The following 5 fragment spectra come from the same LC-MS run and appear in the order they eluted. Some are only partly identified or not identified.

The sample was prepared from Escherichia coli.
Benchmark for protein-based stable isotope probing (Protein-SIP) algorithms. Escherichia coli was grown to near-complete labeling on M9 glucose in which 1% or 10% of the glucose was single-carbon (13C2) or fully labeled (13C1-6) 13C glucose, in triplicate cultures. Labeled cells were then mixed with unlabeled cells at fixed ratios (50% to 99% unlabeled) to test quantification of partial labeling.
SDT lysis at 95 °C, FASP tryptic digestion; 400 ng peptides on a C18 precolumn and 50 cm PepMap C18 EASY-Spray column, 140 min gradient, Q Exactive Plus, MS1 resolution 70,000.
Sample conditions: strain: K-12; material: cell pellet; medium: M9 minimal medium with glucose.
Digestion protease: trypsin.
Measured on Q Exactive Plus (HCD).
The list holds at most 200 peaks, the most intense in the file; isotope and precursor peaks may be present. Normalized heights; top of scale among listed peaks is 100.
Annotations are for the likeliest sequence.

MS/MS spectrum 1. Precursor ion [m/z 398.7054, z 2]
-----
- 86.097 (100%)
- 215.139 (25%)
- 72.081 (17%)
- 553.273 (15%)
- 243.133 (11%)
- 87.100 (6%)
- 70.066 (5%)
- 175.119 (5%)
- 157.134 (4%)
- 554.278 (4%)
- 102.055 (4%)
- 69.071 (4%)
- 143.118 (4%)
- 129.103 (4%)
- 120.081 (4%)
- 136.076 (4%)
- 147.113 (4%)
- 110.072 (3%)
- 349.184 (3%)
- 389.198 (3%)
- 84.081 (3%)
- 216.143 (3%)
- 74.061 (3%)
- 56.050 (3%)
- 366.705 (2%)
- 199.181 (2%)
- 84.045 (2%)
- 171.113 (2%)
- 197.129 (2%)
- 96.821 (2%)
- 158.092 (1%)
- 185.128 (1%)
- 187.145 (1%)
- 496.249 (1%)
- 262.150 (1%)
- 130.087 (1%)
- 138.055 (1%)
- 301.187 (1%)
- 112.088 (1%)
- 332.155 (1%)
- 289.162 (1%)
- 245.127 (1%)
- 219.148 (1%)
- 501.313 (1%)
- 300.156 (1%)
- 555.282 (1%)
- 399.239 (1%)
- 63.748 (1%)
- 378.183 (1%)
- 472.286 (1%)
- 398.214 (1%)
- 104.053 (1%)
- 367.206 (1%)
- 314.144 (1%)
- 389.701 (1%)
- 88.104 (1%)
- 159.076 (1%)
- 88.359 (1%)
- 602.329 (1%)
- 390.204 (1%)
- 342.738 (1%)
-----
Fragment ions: 70.066 -> immonium P, 129.103 -> y1-H2O, 136.076 -> immonium Y, 147.113 -> y1, 349.184 -> b3, 84.081 -> immonium K-NH3, 366.705 -> precursor-CH4SO^2, 130.087 -> y1-NH3, 301.187 -> y3, 332.155 -> b3-NH3, 104.053 -> immonium M, 367.206 -> precursor-CH4SO^2 M+1
Sequence: KGYM[+15.9949]PGK
Confidence in the match: tentative, 50%

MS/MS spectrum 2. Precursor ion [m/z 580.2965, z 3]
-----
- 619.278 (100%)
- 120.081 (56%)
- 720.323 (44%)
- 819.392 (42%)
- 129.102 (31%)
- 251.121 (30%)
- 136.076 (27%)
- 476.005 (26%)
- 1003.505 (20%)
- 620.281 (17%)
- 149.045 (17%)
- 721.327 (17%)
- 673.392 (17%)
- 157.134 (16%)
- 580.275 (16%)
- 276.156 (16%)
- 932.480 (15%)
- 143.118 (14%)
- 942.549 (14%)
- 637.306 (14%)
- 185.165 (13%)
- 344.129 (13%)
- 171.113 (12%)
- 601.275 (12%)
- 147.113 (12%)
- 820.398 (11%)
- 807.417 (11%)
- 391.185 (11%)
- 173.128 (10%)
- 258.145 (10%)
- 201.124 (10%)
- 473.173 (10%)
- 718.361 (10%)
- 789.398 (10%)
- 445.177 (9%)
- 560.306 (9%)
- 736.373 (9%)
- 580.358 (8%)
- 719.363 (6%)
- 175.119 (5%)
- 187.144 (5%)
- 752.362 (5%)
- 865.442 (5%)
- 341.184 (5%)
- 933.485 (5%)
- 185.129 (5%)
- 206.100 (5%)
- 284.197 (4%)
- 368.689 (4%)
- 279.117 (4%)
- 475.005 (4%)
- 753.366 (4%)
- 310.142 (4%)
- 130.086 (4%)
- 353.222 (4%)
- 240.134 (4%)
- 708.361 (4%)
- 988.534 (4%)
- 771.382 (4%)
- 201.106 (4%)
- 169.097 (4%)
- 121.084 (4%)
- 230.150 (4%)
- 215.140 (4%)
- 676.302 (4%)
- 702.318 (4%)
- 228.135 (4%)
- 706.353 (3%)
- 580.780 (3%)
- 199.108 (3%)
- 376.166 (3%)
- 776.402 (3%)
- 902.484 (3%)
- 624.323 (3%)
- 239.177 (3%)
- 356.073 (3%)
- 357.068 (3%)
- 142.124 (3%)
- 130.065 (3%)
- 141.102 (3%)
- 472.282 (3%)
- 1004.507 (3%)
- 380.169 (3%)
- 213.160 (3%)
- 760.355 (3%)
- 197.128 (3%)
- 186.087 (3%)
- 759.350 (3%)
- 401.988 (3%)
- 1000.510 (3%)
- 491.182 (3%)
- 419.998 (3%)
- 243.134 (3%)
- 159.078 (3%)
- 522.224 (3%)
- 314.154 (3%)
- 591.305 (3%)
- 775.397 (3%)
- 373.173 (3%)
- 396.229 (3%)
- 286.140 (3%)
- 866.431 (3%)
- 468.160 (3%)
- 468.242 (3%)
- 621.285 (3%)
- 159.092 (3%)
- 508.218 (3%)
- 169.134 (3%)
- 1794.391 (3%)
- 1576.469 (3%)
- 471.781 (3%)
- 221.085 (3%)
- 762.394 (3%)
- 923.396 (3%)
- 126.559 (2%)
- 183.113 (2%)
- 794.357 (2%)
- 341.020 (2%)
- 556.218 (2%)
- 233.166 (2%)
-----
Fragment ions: 619.278 -> y5, 120.081 -> immonium F, 720.323 -> y6, 819.392 -> y7, 129.102 -> y1-H2O, 251.121 -> a2, 1003.505 -> y9, 620.281 -> y5 M+1, 721.327 -> y6 M+1, 157.134 -> int AI-CO, 276.156 -> y2, 932.480 -> y8, 143.118 -> int VA-CO, 637.306 -> b6, 185.165 -> int IV-CO, 344.129 -> int PMD, 171.113 -> int VA, 601.275 -> y5-H2O, 147.113 -> y1, 820.398 -> y7 M+1, 807.417 -> b8, 391.185 -> y3, 173.128 -> int SI-CO, 258.145 -> y2-H2O, 201.124 -> int SI, 473.173 -> int PMDE, 718.361 -> b7-H2O, 789.398 -> b8-H2O, 445.177 -> int TPMD, 736.373 -> b7, 719.363 -> b7-H2O M+1, 933.485 -> y8 M+1, 185.129 -> int AI, 284.197 -> int IVA, 279.117 -> b2, 310.142 -> y5^2, 130.086 -> y1-NH3, 121.084 -> immonium F M+1, 702.318 -> y6-H2O, 199.108 -> int TP, 902.484 -> b9-H2O, 1004.507 -> y9 M+1, 380.169 -> b3, 213.160 -> int IV, 159.078 -> int TG, 522.224 -> y4, 373.173 -> y3-H2O, 621.285 -> y5 M+2, 183.113 -> int SI-H2O
Sequence: MFTGSIVAIVTPMDEK
Confidence in the match: confident, 99%

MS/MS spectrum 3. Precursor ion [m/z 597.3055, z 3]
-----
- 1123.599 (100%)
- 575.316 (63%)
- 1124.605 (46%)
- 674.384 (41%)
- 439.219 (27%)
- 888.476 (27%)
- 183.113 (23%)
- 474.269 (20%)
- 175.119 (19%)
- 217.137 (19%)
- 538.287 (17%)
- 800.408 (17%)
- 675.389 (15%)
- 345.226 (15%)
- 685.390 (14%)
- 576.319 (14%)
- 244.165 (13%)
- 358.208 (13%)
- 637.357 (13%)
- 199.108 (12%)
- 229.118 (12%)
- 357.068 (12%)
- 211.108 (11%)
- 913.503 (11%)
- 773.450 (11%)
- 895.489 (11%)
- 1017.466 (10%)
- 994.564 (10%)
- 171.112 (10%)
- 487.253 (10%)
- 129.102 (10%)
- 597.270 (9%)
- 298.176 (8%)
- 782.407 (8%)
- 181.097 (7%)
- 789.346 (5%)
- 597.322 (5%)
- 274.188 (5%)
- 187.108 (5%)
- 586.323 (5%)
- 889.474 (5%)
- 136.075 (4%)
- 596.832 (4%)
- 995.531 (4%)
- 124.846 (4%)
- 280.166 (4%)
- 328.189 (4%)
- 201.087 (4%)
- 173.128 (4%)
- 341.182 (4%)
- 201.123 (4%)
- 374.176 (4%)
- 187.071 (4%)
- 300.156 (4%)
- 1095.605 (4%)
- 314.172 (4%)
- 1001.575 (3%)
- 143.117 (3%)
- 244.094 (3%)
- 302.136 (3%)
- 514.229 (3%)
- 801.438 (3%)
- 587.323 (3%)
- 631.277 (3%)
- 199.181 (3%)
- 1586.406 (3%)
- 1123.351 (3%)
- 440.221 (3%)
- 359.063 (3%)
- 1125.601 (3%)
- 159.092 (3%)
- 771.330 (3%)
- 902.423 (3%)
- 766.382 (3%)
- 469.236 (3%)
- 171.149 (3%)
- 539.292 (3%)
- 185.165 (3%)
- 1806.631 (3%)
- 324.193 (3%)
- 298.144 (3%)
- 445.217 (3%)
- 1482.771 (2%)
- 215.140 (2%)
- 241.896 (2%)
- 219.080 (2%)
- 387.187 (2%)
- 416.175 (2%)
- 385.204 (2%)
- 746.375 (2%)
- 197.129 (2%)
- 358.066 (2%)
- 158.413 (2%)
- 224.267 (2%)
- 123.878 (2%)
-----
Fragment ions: 575.316 -> y5, 674.384 -> y6, 888.476 -> y8, 474.269 -> y4, 175.119 -> y1, 217.137 -> a2, 675.389 -> y6 M+1, 345.226 -> y3, 576.319 -> y5 M+1, 773.450 -> y7, 1017.466 -> b10, 789.346 -> b8, 274.188 -> y2, 889.474 -> y8 M+1, 328.189 -> int LDV, 374.176 -> b3, 300.156 -> int ALD, 314.172 -> int LEA, 1001.575 -> y9, 302.136 -> int TEA, 631.277 -> b6, 771.330 -> b8-H2O, 902.423 -> b9, 445.217 -> b4, 387.187 -> int SALD
Sequence: MLEAGESALDVVTEAVR
Confidence in the match: confident, 99%

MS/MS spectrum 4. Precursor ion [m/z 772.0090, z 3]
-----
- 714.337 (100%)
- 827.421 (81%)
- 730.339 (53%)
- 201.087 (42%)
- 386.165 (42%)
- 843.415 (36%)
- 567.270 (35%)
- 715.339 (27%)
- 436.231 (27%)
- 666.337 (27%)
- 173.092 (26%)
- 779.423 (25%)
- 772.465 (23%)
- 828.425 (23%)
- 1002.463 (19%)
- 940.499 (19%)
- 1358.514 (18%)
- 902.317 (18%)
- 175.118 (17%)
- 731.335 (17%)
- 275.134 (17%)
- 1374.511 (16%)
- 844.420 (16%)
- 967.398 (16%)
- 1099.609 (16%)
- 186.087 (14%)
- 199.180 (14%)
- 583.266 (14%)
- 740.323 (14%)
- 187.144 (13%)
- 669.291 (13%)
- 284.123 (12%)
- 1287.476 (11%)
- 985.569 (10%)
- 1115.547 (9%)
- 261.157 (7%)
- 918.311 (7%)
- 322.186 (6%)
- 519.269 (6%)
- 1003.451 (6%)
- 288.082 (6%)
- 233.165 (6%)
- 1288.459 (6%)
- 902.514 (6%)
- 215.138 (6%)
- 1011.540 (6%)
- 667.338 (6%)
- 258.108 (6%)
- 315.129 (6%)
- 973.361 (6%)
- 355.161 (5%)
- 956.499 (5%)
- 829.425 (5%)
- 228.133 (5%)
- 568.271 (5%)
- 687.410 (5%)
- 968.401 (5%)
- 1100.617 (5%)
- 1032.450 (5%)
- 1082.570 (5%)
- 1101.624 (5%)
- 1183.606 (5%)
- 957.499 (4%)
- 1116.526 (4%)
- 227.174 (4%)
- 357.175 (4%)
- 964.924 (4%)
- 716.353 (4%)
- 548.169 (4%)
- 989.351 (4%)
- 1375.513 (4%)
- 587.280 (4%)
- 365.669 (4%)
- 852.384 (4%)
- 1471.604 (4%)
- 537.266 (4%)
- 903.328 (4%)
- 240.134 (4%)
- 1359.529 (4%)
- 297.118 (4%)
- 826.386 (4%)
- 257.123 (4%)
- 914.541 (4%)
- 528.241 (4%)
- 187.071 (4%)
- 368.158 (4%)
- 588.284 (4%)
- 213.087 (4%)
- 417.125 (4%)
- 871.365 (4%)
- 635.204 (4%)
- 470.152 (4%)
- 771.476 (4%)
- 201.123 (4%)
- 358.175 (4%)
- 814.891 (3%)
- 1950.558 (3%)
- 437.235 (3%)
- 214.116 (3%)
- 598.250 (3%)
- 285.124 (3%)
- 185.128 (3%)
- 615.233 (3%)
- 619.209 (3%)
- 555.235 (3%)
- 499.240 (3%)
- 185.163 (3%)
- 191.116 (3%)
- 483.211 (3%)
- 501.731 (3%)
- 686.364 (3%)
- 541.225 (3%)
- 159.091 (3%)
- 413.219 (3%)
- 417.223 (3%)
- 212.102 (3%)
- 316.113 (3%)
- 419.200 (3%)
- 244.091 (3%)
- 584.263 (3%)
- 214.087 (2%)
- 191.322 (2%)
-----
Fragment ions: 730.339 -> y5, 201.087 -> b2, 386.165 -> b4, 843.415 -> y6, 436.231 -> y3, 666.337 -> y5-CH4SO, 173.092 -> a2, 779.423 -> y6-CH4SO, 1358.514 -> b14, 175.118 -> y1, 844.420 -> y6 M+1, 583.266 -> y4, 740.323 -> b8, 669.291 -> b7, 284.123 -> int PDA, 1287.476 -> b13, 322.186 -> y2, 519.269 -> y4-CH4SO, 288.082 -> int DGD, 667.338 -> y5-CH4SO M+1, 258.108 -> b3, 315.129 -> int EGQ, 355.161 -> int PDAA, 956.499 -> y7, 957.499 -> y7 M+1, 357.175 -> int GDAL, 964.924 -> y17^2, 365.669 -> y5^2, 1471.604 -> b15, 1359.529 -> b14 M+1, 297.118 -> int EGQ-H2O, 826.386 -> y6-NH3, 368.158 -> b4-H2O, 417.125 -> int EDGD, 871.365 -> b9, 437.235 -> y3 M+1, 598.250 -> b6, 285.124 -> int PDA M+1, 483.211 -> b5, 419.200 -> y3-NH3, 244.091 -> int GDA
Sequence: AEGQPDAAMEDGDALIFM[+15.9949]NFR
Confidence in the match: fairly confident, 85%
Next best: AEGQPDAAM[+15.9949]EDGDALIFMNFR (doubtful, 15%)
Localization is not certain.

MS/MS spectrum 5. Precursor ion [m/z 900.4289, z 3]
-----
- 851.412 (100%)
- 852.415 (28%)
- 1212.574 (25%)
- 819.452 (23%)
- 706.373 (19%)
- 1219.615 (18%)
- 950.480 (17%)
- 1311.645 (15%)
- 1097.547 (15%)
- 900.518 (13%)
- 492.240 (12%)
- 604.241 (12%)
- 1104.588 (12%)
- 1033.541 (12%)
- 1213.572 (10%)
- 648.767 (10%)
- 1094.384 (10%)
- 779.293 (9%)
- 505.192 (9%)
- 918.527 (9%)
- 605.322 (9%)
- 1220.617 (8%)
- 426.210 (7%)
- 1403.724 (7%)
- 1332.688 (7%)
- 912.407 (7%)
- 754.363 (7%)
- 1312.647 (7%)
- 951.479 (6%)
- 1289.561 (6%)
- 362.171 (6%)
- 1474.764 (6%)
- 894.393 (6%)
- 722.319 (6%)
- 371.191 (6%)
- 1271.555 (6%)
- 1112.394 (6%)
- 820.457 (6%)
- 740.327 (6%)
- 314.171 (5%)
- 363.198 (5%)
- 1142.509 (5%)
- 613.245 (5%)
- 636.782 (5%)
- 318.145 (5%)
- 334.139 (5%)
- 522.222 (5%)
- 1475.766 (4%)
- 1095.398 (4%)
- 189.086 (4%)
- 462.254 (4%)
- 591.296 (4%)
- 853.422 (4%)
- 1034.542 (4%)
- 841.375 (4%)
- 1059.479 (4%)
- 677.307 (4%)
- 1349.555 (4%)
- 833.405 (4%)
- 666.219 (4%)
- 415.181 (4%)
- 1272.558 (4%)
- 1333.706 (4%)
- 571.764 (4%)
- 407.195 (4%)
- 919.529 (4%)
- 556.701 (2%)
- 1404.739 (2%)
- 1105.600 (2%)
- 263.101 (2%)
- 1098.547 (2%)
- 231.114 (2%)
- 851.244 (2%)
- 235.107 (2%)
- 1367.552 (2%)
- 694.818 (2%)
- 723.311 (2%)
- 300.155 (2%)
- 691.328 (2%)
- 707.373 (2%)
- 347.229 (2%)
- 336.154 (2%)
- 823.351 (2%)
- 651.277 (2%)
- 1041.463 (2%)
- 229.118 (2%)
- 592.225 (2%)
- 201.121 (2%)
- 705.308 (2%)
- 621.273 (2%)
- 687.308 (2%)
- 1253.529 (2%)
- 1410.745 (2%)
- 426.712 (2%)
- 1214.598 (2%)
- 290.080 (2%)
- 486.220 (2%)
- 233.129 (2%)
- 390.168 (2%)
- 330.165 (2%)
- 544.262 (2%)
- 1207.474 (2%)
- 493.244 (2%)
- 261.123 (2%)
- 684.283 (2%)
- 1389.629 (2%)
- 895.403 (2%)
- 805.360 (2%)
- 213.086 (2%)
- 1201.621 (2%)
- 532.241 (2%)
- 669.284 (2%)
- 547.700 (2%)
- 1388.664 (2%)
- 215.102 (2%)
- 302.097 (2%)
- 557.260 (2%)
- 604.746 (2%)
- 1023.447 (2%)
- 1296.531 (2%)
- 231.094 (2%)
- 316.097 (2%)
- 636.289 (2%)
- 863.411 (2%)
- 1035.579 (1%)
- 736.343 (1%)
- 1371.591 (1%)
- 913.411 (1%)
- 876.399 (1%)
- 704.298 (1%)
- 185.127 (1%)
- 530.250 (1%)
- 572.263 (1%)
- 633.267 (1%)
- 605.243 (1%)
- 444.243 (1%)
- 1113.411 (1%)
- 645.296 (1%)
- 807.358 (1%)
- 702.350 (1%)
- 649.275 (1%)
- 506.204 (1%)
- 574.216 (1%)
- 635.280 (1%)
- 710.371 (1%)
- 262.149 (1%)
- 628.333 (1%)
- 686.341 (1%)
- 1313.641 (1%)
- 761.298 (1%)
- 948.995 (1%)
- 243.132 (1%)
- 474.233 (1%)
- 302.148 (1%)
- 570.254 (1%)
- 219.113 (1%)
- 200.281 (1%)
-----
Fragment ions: 851.412 -> y7, 852.415 -> y7 M+1, 1212.574 -> y10, 950.480 -> y8, 1311.645 -> y11, 1097.547 -> y9, 1213.572 -> y10 M+1, 505.192 -> int PYED, 426.210 -> y7^2, 912.407 -> b9, 754.363 -> y6, 1312.647 -> y11 M+1, 951.479 -> y8 M+1, 1289.561 -> b12, 362.171 -> int VDF, 894.393 -> b9-H2O, 722.319 -> b7-H2O, 1271.555 -> b12-H2O, 740.327 -> b7, 314.171 -> int VVD, 1142.509 -> b11-H2O, 318.145 -> b3-H2O, 334.139 -> int FAD, 522.222 -> b5, 189.086 -> b2, 462.254 -> y4, 591.296 -> y5, 853.422 -> y7 M+2, 841.375 -> b8, 1059.479 -> b10, 833.405 -> y7-H2O, 1272.558 -> b12-H2O M+1, 407.195 -> b4, 263.101 -> int DF, 1098.547 -> y9 M+1, 235.107 -> int SF, 347.229 -> y3, 336.154 -> b3, 823.351 -> b8-H2O, 651.277 -> b6-H2O, 1041.463 -> b10-H2O, 229.118 -> int EV, 592.225 -> int PYEDS, 201.121 -> int SL, 705.308 -> int PYEDSL, 426.712 -> y7^2 M+1, 233.129 -> int PY-CO, 390.168 -> int PYE, 330.165 -> int TEV, 261.123 -> int PY, 895.403 -> b9-H2O M+1, 669.284 -> b6, 215.102 -> int VD, 736.343 -> y6-H2O, 913.411 -> b9 M+1, 444.243 -> y4-H2O, 1313.641 -> y11 M+2, 219.113 -> int FA
Sequence: TSFADFATAFTEVVDFVPYEDSLK
Confidence in the match: confident, 99%